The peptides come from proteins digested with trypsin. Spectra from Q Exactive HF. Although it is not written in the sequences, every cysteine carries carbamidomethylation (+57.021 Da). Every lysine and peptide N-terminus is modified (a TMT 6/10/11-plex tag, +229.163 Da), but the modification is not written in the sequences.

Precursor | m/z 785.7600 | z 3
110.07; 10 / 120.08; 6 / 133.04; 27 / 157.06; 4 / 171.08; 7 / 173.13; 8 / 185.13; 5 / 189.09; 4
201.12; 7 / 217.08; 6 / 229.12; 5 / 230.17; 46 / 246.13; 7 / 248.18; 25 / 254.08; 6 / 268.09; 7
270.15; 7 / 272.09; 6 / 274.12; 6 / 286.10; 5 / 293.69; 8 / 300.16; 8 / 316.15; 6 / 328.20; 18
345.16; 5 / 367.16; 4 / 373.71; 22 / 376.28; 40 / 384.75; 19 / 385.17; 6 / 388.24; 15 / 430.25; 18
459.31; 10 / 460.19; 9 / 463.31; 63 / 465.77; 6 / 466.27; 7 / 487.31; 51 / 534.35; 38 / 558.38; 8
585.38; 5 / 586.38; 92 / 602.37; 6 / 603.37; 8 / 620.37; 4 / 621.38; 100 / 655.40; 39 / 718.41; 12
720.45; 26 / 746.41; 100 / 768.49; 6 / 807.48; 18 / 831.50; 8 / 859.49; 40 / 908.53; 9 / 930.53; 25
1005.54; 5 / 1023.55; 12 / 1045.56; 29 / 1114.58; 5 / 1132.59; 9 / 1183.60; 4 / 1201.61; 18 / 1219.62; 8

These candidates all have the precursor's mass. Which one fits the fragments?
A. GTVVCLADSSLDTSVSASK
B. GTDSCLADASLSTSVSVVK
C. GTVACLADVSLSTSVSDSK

A, GTVVCLADSSLDTSVSASK. How many b and y ions does each candidate match? 17 for A, 2 for B and 4 for C.

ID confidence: confident
Fragment matches: 746.41 [b5] | 621.38 [y4] | 586.38 [b4] | 463.31 [y2] | 487.31 [b3] | 230.17 [intact tag] | 376.28 [y1] | 859.49 [b6] | 534.35 [y3] | 1045.56 [b8] | 133.04 [imm C(cam)] | 720.45 [y5] | 930.53 [b7] | 1201.61 [b10-H2O] | 807.48 [y6] | 388.24 [b2] | 718.41 [a5] | 1023.55 [y8] | 459.31 [a3] | 460.19 [int CLAD] | 908.53 [y7] | 1132.59 [b9] | 603.37 [y4-H2O] | 173.13 [int TV-CO] | 300.16 [int LAD] | 831.50 [a6] | 1219.62 [b10] | 558.38 [a4] | 246.13 [int CL-CO] | 171.08 [int TS-H2O] | 201.12 [int TV] | 274.12 [int CL] | 217.08 [int DT] | 316.15 [int SLD] | 1114.58 [b9-H2O] | 1005.54 [y8-H2O] | 229.12 [int LD] | 345.16 [int CLA] | 185.13 [int LA] | 189.09 [int TS]